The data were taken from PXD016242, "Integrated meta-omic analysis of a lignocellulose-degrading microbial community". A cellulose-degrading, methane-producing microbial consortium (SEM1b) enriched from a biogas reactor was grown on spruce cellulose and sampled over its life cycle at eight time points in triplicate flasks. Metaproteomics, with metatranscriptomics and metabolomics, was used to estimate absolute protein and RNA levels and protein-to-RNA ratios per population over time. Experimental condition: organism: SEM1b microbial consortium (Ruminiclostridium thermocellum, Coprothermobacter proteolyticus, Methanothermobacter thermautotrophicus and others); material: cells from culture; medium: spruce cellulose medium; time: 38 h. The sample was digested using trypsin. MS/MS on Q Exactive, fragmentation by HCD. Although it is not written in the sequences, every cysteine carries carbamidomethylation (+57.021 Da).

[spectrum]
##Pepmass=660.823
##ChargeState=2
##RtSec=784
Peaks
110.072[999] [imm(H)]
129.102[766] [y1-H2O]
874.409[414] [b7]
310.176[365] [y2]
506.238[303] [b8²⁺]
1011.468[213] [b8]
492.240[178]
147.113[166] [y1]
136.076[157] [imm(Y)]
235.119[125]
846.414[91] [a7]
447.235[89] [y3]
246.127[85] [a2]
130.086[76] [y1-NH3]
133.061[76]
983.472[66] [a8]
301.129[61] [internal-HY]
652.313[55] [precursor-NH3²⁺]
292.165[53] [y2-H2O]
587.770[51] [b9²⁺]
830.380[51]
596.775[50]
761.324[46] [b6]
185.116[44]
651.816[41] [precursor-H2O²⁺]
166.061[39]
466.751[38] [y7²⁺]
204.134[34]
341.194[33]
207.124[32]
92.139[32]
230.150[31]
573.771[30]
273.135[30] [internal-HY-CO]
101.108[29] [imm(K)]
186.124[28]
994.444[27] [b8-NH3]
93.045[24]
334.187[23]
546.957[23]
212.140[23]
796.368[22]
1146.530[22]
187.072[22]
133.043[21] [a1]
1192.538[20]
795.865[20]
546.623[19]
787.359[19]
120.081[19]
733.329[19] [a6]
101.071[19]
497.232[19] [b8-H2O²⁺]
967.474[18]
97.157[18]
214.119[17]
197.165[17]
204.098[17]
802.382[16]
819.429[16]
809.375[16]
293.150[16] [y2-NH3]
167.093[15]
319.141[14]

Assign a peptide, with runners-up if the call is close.
CLDRDTLHYK
How sure: very high

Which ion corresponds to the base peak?
For m/z 110.072, the assignment is imm(H): the immonium ion of histidine.

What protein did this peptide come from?
Argininosuccinate synthase (argG, A3DBU1, Acetivibrio thermocellus), residues 294 to 303 (not unique: other genes encoding it, 1).